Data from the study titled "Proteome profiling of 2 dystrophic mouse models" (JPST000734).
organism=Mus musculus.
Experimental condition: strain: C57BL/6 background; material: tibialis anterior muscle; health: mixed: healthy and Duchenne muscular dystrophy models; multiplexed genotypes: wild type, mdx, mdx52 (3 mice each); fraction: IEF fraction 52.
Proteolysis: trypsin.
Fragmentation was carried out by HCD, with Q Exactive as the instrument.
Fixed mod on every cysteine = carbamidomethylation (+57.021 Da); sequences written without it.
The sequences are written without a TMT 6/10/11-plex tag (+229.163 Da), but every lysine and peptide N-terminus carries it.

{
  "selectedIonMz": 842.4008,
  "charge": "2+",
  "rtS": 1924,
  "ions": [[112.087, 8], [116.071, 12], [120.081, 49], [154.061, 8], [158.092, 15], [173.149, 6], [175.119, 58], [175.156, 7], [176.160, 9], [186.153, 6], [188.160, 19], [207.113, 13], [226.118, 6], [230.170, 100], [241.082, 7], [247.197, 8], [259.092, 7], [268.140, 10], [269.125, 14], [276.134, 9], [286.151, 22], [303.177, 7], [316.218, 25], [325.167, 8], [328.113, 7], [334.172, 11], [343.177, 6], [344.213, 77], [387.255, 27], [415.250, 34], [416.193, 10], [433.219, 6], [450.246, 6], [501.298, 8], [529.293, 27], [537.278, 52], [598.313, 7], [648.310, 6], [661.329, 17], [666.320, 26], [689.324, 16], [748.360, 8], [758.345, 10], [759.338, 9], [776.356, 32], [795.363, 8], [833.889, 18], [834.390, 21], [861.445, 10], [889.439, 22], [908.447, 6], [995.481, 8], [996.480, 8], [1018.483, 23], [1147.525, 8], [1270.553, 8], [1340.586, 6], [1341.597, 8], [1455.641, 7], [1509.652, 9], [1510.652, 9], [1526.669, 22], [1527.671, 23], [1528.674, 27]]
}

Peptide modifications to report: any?
No, none.

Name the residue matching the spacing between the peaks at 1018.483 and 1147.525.
That is a gap of 129.042, so it matches glutamate (E) (residue mass 129.043).

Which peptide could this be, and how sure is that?
NANCSIEESFQR 99%

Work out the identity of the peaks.
112.09: R-NH3 immonium
120.08: F immonium
158.09: y1-NH3
175.12: y1
230.17: cleaved tag
241.08: EE-H2O internal
259.09: EE internal
276.13: FQ internal
286.15: y2-NH3
303.18: y2
316.22: a1
344.21: b1
387.26: a2
415.25: b2
433.22: y3-NH3
450.25: y3
501.30: a3
529.29: b3
537.28: y4
648.31: y5-H2O
661.33: a4
666.32: y5
689.32: b4
748.36: a5
758.35: b5-H2O
776.36: b5
795.36: y6
833.89: parent-NH3^2+
834.39: parent-NH3^2+ isotope
861.45: a6
889.44: b6
908.45: y7
995.48: y8
996.48: y8 isotope
1018.48: b7
1147.53: b8
1340.59: y11
1341.60: y11 isotope